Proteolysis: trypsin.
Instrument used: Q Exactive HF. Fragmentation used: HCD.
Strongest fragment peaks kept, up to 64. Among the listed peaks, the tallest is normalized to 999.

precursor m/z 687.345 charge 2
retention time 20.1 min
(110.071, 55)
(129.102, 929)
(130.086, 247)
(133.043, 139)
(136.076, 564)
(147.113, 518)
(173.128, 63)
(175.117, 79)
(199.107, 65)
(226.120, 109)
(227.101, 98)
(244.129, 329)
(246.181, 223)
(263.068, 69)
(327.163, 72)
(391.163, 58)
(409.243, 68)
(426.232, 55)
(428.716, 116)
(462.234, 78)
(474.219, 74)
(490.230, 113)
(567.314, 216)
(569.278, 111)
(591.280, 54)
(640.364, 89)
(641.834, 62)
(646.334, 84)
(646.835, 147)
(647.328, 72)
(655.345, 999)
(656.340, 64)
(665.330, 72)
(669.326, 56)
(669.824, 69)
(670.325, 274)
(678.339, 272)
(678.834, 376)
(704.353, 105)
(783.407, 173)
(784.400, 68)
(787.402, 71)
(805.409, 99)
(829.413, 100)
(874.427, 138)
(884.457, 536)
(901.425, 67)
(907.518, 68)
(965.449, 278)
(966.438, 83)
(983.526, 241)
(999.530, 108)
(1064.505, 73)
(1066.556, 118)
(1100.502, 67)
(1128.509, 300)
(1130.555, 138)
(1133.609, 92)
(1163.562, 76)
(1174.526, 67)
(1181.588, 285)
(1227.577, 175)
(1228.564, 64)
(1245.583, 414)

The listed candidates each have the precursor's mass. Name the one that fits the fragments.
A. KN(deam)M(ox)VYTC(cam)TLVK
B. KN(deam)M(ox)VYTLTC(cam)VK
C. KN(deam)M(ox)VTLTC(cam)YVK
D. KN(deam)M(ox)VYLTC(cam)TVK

C, which is KN(deam)M(ox)VTLTC(cam)YVK.

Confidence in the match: confident
Identified fragments: 129.102 -> y1-H2O; 130.086 -> y1-NH3; 133.043 -> immonium C(cam); 136.076 -> immonium Y; 147.113 -> y1; 226.120 -> b2-H2O; 227.101 -> b2-NH3; 244.129 -> b2; 246.181 -> y2; 263.068 -> N(deam)M(ox) internal; 391.163 -> b3; 409.243 -> y3; 426.232 -> b4-CH4SO; 462.234 -> a4; 474.219 -> b8-H2O 2+; 490.230 -> b4; 569.278 -> y4; 591.280 -> b5; 640.364 -> b6-CH4SO; 655.345 -> prec-CH4SO 2+; 670.325 -> y5; 678.339 -> prec-H2O 2+; 678.834 -> prec-NH3 2+; 704.353 -> b6; 783.407 -> y6; 787.402 -> b7-H2O; 805.409 -> b7; 884.457 -> y7; 965.449 -> b8; 983.526 -> y8; 1064.505 -> b9-CH4SO; 1066.556 -> y9-CH4SO; 1128.509 -> b9; 1130.555 -> y9; 1181.588 -> y10-CH4SO; 1227.577 -> b10; 1228.564 -> y10-NH3; 1245.583 -> y10